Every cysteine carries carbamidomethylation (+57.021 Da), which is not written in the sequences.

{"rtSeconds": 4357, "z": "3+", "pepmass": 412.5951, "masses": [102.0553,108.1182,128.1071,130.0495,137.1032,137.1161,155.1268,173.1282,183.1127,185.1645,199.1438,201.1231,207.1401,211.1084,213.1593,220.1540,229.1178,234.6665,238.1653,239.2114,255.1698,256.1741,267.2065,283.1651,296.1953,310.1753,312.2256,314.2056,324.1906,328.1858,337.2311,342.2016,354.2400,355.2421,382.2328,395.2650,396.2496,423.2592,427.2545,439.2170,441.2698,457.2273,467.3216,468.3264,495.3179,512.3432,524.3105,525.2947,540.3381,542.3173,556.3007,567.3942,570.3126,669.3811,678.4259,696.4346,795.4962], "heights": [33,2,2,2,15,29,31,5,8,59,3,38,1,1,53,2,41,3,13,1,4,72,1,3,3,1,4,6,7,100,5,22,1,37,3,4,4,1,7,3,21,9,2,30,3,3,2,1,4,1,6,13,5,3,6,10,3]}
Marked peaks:
155.13: y1 +K[Label:13C(6)15N(2)]
256.17: y2 +T
355.24: y3 +V
468.33: y4 +L
234.67: y4++
567.39: y5 +V
696.43: y6 +E
213.16: b2 +VL
328.19: b3 +D
441.27: b4 +L
540.34: b5 +V
669.38: b6 +E
137.12: y1-H2O
238.17: y2-H2O
337.23: y3-H2O
678.43: y6-H2O
310.18: b3-H2O
423.26: b4-H2O
185.16: a2
512.34: a5
173.13: internal VT-CO
183.11: internal VT-H2O
201.12: internal VT
229.12: internal LD
296.20: internal LVT-H2O
312.23: internal VLV
314.21: internal LVT
342.20: internal LDL
457.23: internal DLVE
102.06: Imm-E
Top hit: VLDLVEVLVTK[Label:13C(6)15N(2)]
Confidence: 99%
Close rivals: none close
Modified residues: a heavy SILAC label on K11
Calculated mass: 1234.7628 Da
Order not shown by the fragments: V1-L2

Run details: The sample material stems from Homo sapiens. Experimental condition: strain: HEK293T; material: nuclear extract pull-down; extract: mononucleosome pull-down, in-gel digest; bait: H2AK119ub1 mononucleosome and unmodified H2A mononucleosome mixed. Digestion of the proteins employed trypsin. Precursors were fragmented using HCD; instrument: Q Exactive.